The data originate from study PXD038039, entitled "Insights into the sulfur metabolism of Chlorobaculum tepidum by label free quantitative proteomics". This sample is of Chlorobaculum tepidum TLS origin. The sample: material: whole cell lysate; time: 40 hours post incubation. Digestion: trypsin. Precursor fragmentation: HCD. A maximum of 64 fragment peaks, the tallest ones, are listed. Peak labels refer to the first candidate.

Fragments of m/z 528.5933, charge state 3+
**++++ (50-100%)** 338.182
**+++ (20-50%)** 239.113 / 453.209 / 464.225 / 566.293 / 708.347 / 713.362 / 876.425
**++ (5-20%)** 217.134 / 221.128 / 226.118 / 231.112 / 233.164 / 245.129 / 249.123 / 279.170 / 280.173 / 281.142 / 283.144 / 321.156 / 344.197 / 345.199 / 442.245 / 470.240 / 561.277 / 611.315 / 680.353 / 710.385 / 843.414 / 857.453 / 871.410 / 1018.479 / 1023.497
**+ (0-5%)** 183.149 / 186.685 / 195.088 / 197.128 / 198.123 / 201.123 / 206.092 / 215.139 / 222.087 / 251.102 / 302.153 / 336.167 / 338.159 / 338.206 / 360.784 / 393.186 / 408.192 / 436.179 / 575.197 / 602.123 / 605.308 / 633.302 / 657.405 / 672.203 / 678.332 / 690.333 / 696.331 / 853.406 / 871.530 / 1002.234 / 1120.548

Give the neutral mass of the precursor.
1582.758 Da. Working: subtract the proton mass 1.00728 from the m/z, then multiply by 3.

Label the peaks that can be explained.
217.134 (internal-PF-CO) | 226.118 (internal-PGA) | 239.113 (b2+) | 245.129 (internal-PF) | 281.142 (b6++) | 321.156 (y2-NH3+) | 336.167 (b3+) | 338.182 (y2+) | 393.186 (b4+) | 408.192 (internal-PFY) | 436.179 (y3-NH3+) | 453.209 (y3+) | 464.225 (b5+) | 470.240 (internal-PGAPF) | 561.277 (b6+) | 566.293 (y4+) | 633.302 (internal-PGAPFY) | 680.353 (a7+) | 690.333 (b7-H2O+) | 696.331 (y5-NH3+) | 708.347 (b7+) | 713.362 (y5+) | 843.414 (a8+) | 853.406 (b8-H2O+) | 871.410 (b8+) | 876.425 (y6+) | 1018.479 (b9+) | 1023.497 (y7+) | 1120.548 (y8+)

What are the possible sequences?
THPGAPFYFLDYR, 0.99

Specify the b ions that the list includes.
b2, b3, b4, b5, b6, b7, b8 and b9.

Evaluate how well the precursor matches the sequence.
The calculated value is m/z 528.5929, and the resulting error is +0.8 ppm.